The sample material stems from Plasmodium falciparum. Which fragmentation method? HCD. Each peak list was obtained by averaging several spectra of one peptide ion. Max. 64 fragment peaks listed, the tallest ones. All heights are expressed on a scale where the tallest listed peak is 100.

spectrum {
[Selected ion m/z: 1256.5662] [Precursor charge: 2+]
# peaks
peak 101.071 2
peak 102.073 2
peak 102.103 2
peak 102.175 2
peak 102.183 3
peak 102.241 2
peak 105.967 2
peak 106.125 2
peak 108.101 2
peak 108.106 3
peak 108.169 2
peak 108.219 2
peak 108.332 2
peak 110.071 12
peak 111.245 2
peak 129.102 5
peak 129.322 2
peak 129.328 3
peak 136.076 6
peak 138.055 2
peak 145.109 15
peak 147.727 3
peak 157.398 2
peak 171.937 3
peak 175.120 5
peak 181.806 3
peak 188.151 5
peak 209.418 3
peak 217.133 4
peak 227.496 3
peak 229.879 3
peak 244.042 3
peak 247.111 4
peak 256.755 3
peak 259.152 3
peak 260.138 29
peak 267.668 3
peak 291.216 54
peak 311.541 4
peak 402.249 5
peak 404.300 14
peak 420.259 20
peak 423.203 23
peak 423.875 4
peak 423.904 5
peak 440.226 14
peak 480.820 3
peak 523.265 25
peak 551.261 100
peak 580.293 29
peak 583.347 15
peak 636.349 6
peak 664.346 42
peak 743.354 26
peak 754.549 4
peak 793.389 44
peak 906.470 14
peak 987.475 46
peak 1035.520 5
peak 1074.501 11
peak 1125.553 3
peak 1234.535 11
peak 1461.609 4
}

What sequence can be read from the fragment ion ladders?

The precursor ion at m/z 1256.5662 carries charge 2+, so its neutral mass is 2511.118 Da.

Start at 19.018 (water plus a proton) and follow the y series from the C-terminus:
y1 291.216: +272.198 = K(+144.10)
y2 420.259: +129.043 = E
y? 580.293: +160.034 = tentatively C + G, order unknown
y? 743.354: +163.061 = Y
y? 987.475: +244.121 = tentatively F + P, or L/I + M, order unknown
y? 1074.501: +87.026 = S
y? 1234.535: +160.034 = tentatively C + G, order unknown
From the final y ion to the full peptide (MH+): 1277.59 = a stretch of undetermined residues

b-ion series, N-terminus onward, starting at 1.007 (a proton):
b1 260.138: +259.131 = D with the terminal +144.10
b2 423.203: +163.065 = Y
b3 551.261: +128.058 = Q
b4 664.346: +113.085 = L/I
b5 793.389: +129.043 = E
b6 906.470: +113.081 = L/I
b7 1035.520: +129.050 = E

Given the precursor mass, the b ion at 1035.520 and the y ion at 1234.535 break bonds that are 243.08 apart: tentatively D + Q, or E + N, order unknown

Together the steps give [+144.1021]-DYQLELE<243.08><160.034>S<244.121>Y<160.034>EK[+144.1021], with each open stretch written as its mass. I and L are not distinguished.

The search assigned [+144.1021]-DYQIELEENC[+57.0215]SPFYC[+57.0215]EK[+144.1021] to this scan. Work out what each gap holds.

243.08: EN, 243.086 by calculation
160.034: C[+57.0215], 160.031 by calculation
244.121: PF, 244.121 by calculation
160.034: C[+57.0215], 160.031 by calculation
Its calculated mass is 2511.118 Da, and the precursor gives 2511.118.

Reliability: near certain, 99%
Peak annotations: 101.071 immonium Q | 136.076 immonium Y | 145.109 whole tag | 260.138 b1 | 291.216 y1 | 402.249 y2-H2O | 420.259 y2 | 423.203 b2 | 523.265 a3 | 551.261 b3 | 580.293 y3 | 636.349 a4 | 664.346 b4 | 743.354 y4 | 793.389 b5 | 906.470 b6 | 987.475 y6 | 1035.520 b7 | 1074.501 y7 | 1234.535 y8